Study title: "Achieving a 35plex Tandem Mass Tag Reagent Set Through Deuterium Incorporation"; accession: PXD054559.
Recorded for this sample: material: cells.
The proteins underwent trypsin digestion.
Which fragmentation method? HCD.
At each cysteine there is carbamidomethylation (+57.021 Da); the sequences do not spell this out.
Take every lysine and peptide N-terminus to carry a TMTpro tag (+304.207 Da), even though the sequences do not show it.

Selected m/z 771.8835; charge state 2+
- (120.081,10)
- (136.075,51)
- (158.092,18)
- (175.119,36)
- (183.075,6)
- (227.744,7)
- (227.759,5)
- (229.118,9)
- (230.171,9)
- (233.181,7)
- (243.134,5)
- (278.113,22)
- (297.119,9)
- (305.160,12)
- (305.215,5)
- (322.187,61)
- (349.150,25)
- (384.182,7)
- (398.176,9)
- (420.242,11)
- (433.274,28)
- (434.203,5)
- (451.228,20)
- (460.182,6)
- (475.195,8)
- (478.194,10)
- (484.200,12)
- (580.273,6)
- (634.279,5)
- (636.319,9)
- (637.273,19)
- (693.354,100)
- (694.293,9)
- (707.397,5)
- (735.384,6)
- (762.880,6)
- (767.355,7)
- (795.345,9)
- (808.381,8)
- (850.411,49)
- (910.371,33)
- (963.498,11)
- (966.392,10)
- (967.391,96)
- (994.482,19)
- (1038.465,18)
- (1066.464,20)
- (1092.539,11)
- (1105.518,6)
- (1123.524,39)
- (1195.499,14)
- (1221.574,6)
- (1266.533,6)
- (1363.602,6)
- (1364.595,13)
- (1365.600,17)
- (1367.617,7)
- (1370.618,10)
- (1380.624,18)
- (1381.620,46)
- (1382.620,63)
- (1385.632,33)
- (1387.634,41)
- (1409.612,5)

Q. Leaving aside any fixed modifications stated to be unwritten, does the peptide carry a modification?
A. No, nothing to report.

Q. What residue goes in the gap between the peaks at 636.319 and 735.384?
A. The match is valine (V): gap 99.065, residue mass 99.068.

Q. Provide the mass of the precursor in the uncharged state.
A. Take the m/z, subtract 1.00728, multiply what remains by 2, and you get 1541.752 Da.

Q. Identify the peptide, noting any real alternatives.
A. DESVDLEEFR (0.99)

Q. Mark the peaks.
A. 175.12 -> y1, 322.19 -> y2, 451.23 -> y3, 580.27 -> y4, 693.35 -> y5, 808.38 -> y6, 994.48 -> y8, 1123.52 -> y9, 420.24 -> b1, 636.32 -> b3, 735.38 -> b4, 850.41 -> b5, 963.50 -> b6, 1092.54 -> b7, 1221.57 -> b8, 158.09 -> y1-NH3, 305.16 -> y2-NH3, 434.20 -> y3-NH3, 1105.52 -> y9-H2O, 762.88 -> parent-H2O++, 120.08 -> imm(F), 305.22 -> whole tag

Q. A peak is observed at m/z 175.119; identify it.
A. m/z 175.119 is identified as y1, representing the last residue (R), charge 1+.

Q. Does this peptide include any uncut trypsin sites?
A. None were missed.